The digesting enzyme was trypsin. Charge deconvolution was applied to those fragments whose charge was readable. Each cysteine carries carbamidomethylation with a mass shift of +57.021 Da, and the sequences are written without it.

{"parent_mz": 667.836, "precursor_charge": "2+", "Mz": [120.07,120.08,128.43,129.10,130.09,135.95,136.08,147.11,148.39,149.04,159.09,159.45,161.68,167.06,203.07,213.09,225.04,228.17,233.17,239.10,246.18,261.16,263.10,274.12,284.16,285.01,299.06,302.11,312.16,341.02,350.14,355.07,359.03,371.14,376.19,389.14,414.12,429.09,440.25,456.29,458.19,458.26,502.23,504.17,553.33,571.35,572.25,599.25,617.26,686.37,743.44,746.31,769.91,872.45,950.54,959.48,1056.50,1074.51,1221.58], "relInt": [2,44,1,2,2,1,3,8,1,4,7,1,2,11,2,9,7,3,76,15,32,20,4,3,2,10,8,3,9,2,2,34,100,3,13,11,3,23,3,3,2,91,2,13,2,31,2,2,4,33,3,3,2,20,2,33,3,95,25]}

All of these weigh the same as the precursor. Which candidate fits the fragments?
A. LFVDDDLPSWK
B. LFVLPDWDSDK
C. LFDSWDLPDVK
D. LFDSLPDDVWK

Answer: C
Matched ions (b and y): 4 for A, 4 for B, 11 for C and 7 for D.

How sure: 99%
Interpreted peaks:
| m/z | ion |
|---|---|
| 120.08 | F immonium |
| 129.10 | y1-18 |
| 130.09 | y1-17 |
| 147.11 | y1 |
| 159.09 | W immonium |
| 203.07 | int(DS) |
| 213.09 | int(PD) |
| 228.17 | y2-18 |
| 233.17 | a2 |
| 246.18 | y2 |
| 261.16 | b2 |
| 263.10 | int(FD) |
| 274.12 | int(SW) |
| 302.11 | int(WD) |
| 312.16 | int(PDV) |
| 376.19 | b3 |
| 389.14 | int(DSW) |
| 440.25 | y4-18 |
| 458.26 | y4 |
| 502.23 | int(SWDL) |
| 504.17 | int(DSWD) |
| 553.33 | y5-18 |
| 571.35 | y5 |
| 686.37 | y6 |
| 746.31 | b6-18 |
| 872.45 | y7 |
| 959.48 | y8 |
| 1056.50 | y9-18 |
| 1074.51 | y9 |
| 1221.58 | y10 |